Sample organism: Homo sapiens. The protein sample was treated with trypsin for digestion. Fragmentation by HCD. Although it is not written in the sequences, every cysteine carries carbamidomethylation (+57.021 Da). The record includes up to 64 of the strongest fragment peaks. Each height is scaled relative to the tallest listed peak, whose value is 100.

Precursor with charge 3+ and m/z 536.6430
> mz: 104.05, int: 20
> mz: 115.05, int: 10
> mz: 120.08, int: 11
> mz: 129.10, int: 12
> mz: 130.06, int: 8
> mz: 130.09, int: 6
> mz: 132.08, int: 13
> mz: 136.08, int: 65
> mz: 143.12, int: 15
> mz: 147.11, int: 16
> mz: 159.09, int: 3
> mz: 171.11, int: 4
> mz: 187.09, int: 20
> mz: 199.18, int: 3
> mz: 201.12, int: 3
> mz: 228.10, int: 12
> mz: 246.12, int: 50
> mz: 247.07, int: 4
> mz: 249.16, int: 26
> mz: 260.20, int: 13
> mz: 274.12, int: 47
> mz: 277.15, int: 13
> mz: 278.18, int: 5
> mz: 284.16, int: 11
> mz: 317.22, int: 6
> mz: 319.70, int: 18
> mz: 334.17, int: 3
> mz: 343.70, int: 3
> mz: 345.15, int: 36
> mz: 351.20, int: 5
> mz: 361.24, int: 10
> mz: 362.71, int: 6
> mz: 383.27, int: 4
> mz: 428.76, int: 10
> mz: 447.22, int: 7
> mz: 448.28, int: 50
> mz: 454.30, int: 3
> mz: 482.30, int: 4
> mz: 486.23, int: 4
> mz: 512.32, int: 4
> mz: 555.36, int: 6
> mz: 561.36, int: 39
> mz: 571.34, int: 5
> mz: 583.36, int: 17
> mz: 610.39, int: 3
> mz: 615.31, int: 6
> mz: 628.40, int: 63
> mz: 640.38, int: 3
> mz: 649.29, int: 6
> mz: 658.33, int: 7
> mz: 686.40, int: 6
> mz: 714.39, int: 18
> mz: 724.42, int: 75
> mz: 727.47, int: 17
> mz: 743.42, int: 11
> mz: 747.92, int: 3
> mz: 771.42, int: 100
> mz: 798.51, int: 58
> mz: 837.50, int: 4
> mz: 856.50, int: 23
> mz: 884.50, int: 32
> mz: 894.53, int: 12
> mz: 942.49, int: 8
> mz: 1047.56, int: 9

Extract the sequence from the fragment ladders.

From precursor m/z 536.6430 and charge 3+, the neutral mass comes to 1606.907 Da.

y series from the C-terminal end, starting value H2O + H+ (19.018):
y1 147.11: +128.09 = K
y2 260.20: +113.09 = L/I
y3 361.24: +101.04 = T
y4 448.28: +87.04 = S
y5 561.36: +113.08 = L/I
y6 724.42: +163.06 = Y
y7 837.50: +113.08 = L/I
y8 894.53: +57.03 = G
The whole peptide (MH+) lies 713.38 above the last y ion, matching a stretch of undetermined residues

b series | from N-terminus | start H+ (1.007):
b? 383.27: +382.26 = a stretch of undetermined residues
b? 512.32: +129.05 = E
b? 583.36: +71.04 = A
b? 714.39: +131.03 = M
b? 771.42: +57.03 = G
b? 884.50: +113.08 = L/I
b? 1047.56: +163.06 = Y

Result: [gap 382.26]EAMGLYLSTLK, incomplete where a mass is shown. Mass does not tell L from I, so L stands for either.

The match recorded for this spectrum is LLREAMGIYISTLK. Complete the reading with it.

Gap 382.26 -> LLR (382.269)
Its calculated mass is 1606.912 Da, and the precursor gives 1606.907.

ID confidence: almost certain
Ion assignments: 104.05 (imm. M), 129.10 (y1-H2O), 130.09 (y1-NH3), 136.08 (imm. Y), 143.12 (internal-GI-CO), 147.11 (y1), 171.11 (internal-GI), 199.18 (a2), 201.12 (internal-IS), 249.16 (internal-IY-CO), 260.20 (y2), 277.15 (internal-IY), 334.17 (internal-GIY), 361.24 (y3), 362.71 (y6 2+), 383.27 (b3), 448.28 (y4), 512.32 (b4), 555.36 (a5), 561.36 (y5), 583.36 (b5), 686.40 (a6), 714.39 (b6), 724.42 (y6), 743.42 (a7), 747.92 (y13 2+), 771.42 (b7), 837.50 (y7), 856.50 (a8), 884.50 (b8), 894.53 (y8), 1047.56 (b9)